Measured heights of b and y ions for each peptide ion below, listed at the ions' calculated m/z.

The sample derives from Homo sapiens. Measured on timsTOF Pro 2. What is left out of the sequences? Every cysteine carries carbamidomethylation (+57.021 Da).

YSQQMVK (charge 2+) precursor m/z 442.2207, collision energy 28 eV
  [720.371]=1000 (y6)
  [633.339]=619 (y5)
  [507.220]=486 (b4)
  [505.280]=514 (y4)
  [379.161]=448 (b3)
  [377.222]=524 (y3)
  [251.103]=695 (b2)

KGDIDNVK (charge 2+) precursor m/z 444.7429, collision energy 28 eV
  [760.384]=481 (y7)
  [703.362]=942 (y6)
  [643.305]=1000 (b6)
  [588.335]=231 (y5)
  [529.262]=808 (b5)
  [360.224]=750 (y3)

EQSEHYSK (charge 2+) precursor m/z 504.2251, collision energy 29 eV
  [878.400]=175 (y7)
  [861.337]=413 (b7)
  [774.305]=413 (b6)
  [750.342]=778 (y6)
  [663.310]=492 (y5)
  [611.242]=413 (b5)
  [534.267]=1000 (y4)
  [397.208]=413 (y3)
  [258.108]=857 (b2)

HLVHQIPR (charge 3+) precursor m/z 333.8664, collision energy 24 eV
  [749.442]=268 (y6)
  [650.373]=286 (y5)
  [615.336]=56 (b5)
  [513.314]=347 (y4)
  [487.278]=47 (b4)
  [385.256]=544 (y3)
  [350.219]=559 (b3)
  [308.172]=286 (b5^2)
  [272.172]=272 (y2)
  [251.150]=1000 (b2)

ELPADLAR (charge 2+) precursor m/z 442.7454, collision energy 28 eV
  [642.357]=1000 (y6)
  [545.304]=548 (y5)
  [474.267]=177 (y4)
  [359.240]=484 (y3)
  [243.134]=331 (b2)

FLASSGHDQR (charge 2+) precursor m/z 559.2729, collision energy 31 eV
  [970.470]=366 (y9)
  [857.386]=980 (y8)
  [815.368]=426 (b8)
  [786.349]=1000 (y7)
  [700.341]=346 (b7)
  [699.317]=644 (y6)
  [612.285]=515 (y5)
  [563.282]=267 (b6)
  [555.263]=762 (y4)
  [419.229]=475 (b4)
  [418.204]=337 (y3)
  [332.197]=525 (b3)
  [303.178]=614 (y2)
  [261.160]=436 (b2)

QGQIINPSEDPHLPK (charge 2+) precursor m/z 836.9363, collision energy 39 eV
  [1133.559]=589 (y10)
  [1082.511]=375 (b10)
  [1019.516]=786 (y9)
  [922.463]=1000 (y8)
  [838.442]=268 (b8)
  [751.410]=500 (b7)
  [654.357]=357 (b6)
  [591.361]=232 (y5)
  [540.314]=250 (b5)
  [427.230]=929 (b4)
  [357.250]=768 (y3)
  [314.146]=804 (b3)
  [244.166]=393 (y2)

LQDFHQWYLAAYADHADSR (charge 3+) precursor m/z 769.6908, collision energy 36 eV
  [1373.664]=88 (b11)
  [1352.623]=88 (y12)
  [1189.560]=88 (y11)
  [1118.505]=290 (b8)
  [1076.476]=482 (y10)
  [1066.977]=395 (b18^2)
  [1033.461]=360 (y17^2)
  [1023.461]=360 (b17^2)
  [1005.438]=237 (y9)
  [975.948]=96 (y16^2)
  [955.442]=219 (b7)
  [934.401]=96 (y8)
  [930.429]=368 (b15^2)
  [902.414]=570 (y15^2)
  [833.884]=465 (y14^2)
  [804.386]=246 (b13^2)
  [771.338]=597 (y7)
  [769.855]=526 (y13^2)
  [769.363]=553 (b6)
  [700.301]=281 (y6)
  [676.815]=474 (y12^2)
  [651.817]=421 (b10^2)
  [641.304]=114 (b5)
  [616.298]=631 (b9^2)
  [595.283]=290 (y11^2)
  [585.274]=456 (y5)
  [559.756]=377 (b8^2)
  [538.741]=658 (y10^2)
  [504.245]=184 (b4)
  [503.223]=588 (y9^2)
  [478.225]=491 (b7^2)
  [467.704]=1000 (y8^2)
  [448.215]=246 (y4)
  [386.173]=693 (y7^2)
  [385.185]=290 (b6^2)
  [377.178]=360 (y3)
  [357.177]=825 (b3)
  [350.654]=579 (y6^2)
  [293.141]=684 (y5^2)
  [262.151]=816 (y2)
  [242.150]=447 (b2)